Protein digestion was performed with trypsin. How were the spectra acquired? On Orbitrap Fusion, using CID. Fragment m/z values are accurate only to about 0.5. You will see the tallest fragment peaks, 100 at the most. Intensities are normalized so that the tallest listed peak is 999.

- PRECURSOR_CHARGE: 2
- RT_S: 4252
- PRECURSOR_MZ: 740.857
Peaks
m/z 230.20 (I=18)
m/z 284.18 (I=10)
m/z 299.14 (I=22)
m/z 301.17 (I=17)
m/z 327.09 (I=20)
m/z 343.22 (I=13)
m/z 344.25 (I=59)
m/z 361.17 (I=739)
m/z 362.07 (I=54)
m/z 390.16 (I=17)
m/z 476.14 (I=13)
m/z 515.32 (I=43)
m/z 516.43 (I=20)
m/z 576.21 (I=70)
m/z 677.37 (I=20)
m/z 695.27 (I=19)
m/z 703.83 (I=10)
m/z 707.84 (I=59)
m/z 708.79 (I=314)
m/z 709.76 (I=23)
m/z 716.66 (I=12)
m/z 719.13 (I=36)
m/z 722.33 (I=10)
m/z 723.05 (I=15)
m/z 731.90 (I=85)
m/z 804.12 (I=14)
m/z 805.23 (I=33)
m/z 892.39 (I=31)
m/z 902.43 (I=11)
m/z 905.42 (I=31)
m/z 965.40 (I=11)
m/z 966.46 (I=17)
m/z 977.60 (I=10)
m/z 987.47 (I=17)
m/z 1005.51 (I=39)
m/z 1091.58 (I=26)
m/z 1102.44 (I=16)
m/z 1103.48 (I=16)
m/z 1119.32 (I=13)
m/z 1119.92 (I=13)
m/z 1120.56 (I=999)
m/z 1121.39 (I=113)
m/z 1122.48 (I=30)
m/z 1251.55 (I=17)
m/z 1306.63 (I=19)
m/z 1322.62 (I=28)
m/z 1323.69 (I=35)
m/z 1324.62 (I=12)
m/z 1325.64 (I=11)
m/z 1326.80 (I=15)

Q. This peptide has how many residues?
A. Residue count: 10.

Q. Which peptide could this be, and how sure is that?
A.
- [TMT6plex]-C[Carbamidomethyl]GETQSIDWR	99%

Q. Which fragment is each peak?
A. 361.17: y2; 905.42: y7; 1091.58: y9; 576.21: b3; 677.37: b4; 805.23: b5; 892.39: b6; 1005.51: b7; 1120.56: b8; 1306.63: b9; 344.25: y2-NH3; 731.90: prec-H2O 2+; 362.07: y2 13C; 1121.39: b8 13C

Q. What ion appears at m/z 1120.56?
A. m/z 1120.56 is assigned as b8, that is, the first 8 residues (CGETQSID), charge 1+.

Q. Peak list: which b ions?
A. b3, b4, b5, b6, b7, b8 and b9.

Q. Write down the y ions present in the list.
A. y2, y7 and y9.

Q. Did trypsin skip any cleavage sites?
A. Missed sites: 0.